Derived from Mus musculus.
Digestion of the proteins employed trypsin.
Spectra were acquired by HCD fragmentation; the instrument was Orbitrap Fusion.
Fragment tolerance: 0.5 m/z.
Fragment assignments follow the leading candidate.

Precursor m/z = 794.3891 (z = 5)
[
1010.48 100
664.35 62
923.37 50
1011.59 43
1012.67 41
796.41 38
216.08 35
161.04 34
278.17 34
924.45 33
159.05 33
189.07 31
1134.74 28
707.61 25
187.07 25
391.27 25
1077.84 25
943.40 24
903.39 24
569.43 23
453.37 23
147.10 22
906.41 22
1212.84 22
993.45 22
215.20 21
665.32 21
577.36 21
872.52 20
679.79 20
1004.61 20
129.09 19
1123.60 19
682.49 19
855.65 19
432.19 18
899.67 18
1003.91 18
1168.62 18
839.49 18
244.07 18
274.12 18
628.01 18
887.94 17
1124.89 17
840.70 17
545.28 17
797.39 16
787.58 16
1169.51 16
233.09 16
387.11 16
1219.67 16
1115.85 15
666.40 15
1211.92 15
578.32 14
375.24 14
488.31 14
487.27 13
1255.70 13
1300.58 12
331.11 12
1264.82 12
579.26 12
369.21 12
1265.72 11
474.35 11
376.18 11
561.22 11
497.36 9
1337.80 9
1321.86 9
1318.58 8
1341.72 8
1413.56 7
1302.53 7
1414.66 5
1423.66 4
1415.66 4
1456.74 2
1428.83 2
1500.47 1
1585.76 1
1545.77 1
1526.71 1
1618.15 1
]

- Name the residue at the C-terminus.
  K, lysine.

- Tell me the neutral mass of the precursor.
  By the relation M = (m/z − 1.00728) × 5, M is 3966.909 Da.

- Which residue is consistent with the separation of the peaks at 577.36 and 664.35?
  A gap of 86.99 fits serine (S), residue mass 87.03.

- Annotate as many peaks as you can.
  147.10: y1 | 278.17: y2 | 391.27: y3 | 577.36: y4 | 664.35: y5 | 923.37: y7 | 1010.48: y8 | 1123.60: y9 | 628.01: y10++ | 1341.72: y11 | 189.07: b2 | 432.19: b4 | 839.49: b7 | 1545.77: b13 | 1423.66: b24++ | 129.09: y1-H2O | 906.41: y7-NH3 | 993.45: y8-NH3 | 561.22: b5-H2O | 161.04: a2 | 159.05: Imm-W | 665.32: y5 isotope | 924.45: y7 isotope | 1011.59: y8 isotope

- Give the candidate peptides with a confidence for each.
  TSQDFLFSQLQHLPFSNKEHEISMLSQMSWLMK (confidence 99%)

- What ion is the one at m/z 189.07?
  That peak, m/z 189.07, is b2: the first 2 residues (TS), charge 1+.